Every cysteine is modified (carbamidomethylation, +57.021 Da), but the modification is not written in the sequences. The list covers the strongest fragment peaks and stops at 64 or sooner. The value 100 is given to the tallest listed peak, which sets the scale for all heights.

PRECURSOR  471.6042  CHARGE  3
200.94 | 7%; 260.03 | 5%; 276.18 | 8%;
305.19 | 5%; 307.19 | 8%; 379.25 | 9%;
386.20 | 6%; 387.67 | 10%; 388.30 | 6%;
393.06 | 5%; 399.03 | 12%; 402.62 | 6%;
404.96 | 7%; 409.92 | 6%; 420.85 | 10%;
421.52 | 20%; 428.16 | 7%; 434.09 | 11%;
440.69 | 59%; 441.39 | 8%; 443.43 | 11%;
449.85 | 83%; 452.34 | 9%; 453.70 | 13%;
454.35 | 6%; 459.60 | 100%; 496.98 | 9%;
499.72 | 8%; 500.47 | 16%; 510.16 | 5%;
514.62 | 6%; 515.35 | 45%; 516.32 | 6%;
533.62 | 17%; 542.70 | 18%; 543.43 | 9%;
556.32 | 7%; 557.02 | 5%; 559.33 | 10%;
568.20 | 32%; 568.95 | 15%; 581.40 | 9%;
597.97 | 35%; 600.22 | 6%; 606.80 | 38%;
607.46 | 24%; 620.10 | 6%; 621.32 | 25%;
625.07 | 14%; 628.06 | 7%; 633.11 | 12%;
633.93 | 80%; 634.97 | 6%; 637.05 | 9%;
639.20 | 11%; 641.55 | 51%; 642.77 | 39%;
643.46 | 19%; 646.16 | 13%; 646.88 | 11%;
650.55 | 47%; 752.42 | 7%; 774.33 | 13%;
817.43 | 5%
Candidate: LSKGEMKELLHK, probability 0.99
Modifications: none
Calculated monoisotopic mass: 1411.7857 Da
Bonds covered: 9 of 11
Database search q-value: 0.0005
From protein: Protein S100-A2 (S100A2, P29034)
Protein's organism: Homo sapiens
Neutral mass: 1411.791 Da
Annotated peaks: 510.16 = y(4), 639.20 = y(5), 449.85 = y(7) 2+, 542.70 = y(9) 2+, 606.80 = y(10) 2+, 650.55 = y(11) 2+, 434.09 = y(11) 3+, 200.94 = b(2), 386.20 = b(4), 515.35 = b(5), 646.16 = b(6), 774.33 = b(7), 387.67 = b(7) 2+, 452.34 = b(8) 2+, 633.93 = b(11) 2+, 621.32 = y(5)-H2O, 499.72 = b(9)-H2O 2+, 516.32 = b(5) 13C

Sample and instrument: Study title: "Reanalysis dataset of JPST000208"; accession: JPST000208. Sample: Homo sapiens. The peptides result from digestion with trypsin. MS instrument: LTQ Orbitrap Velos. Low-resolution MS/MS; allow 0.5 m/z on fragment masses.